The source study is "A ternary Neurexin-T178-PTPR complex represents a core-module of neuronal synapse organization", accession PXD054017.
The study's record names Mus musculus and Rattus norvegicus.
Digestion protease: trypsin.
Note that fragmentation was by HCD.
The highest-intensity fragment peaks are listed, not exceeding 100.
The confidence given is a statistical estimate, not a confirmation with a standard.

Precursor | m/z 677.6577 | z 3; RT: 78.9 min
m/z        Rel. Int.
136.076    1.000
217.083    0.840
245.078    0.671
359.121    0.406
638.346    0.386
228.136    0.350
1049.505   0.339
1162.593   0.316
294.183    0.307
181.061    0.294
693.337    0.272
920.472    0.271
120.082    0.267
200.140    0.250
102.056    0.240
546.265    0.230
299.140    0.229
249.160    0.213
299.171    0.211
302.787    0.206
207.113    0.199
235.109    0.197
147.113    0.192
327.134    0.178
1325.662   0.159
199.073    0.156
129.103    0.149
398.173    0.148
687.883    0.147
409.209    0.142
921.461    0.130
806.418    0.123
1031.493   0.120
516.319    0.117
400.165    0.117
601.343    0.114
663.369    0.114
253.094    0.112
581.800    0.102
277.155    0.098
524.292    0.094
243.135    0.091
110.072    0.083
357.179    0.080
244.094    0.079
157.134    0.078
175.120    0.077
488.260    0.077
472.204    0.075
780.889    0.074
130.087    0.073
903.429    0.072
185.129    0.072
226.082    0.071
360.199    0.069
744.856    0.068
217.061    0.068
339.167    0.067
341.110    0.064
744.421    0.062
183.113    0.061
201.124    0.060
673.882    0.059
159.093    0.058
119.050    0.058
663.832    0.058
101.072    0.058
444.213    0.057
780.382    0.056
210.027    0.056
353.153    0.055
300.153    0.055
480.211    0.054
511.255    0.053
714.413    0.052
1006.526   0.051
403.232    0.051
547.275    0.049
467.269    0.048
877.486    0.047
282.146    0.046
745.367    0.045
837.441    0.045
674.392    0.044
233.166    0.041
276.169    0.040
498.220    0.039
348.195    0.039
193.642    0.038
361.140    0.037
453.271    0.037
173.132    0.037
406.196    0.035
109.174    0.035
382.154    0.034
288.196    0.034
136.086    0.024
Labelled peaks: {"147.113": "y_1", "294.183": "y_2", "409.209": "y_3", "546.265": "y_4", "693.337": "y_5", "806.418": "y_6", "920.472": "y_7", "1049.505": "y_8", "1162.593": "y_9", "581.800": "y_9++", "1325.662": "y_10", "744.856": "y_11++", "780.382": "y_12++", "245.078": "b_2", "359.121": "b_3", "472.204": "b_4", "129.103": "y_1-H2O", "130.087": "y_1-NH3", "276.169": "y_2-H2O", "277.155": "y_2-NH3", "903.429": "y_7-NH3", "1031.493": "y_8-H2O", "341.110": "b_3-H2O", "217.083": "a_2", "444.213": "a_4", "200.140": "internal NL-CO", "207.113": "internal AY-CO", "226.082": "internal EN-H2O", "228.136": "internal NL", "235.109": "internal AY", "243.135": "internal IE", "244.094": "internal EN", "253.094": "internal HD", "299.140": "internal YY-CO", "299.171": "internal NLA", "327.134": "internal YY", "339.167": "internal ENL-H2O", "348.195": "internal LAY", "357.179": "internal ENL", "398.173": "internal AYY", "400.165": "internal FHD", "406.196": "internal YIE", "511.255": "internal LAYY", "102.056": "immonium E", "110.072": "immonium H", "120.082": "immonium F", "136.076": "immonium Y", "780.889": "y_12++ M+1"}
Best candidate: DENLAYYIENLFHDFK [almost certain]
Chemical formula: C95H131N21O29
Calculated mass: 2029.9422 Da
Error: +4.5 ppm
Matched intensity: 71%
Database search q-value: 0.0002
Source protein: Transferrin receptor protein 1 (Tfrc, Q99376)
Residues whose order the peaks leave open: D1-E2
Likely interfering peptide: LADLASDLLLQYLLQGGAR (3+, m/z 677.38): y_1 175.120, b_2 185.129, y_4 360.199, y_5 488.260, y_6 601.343, y_8 877.486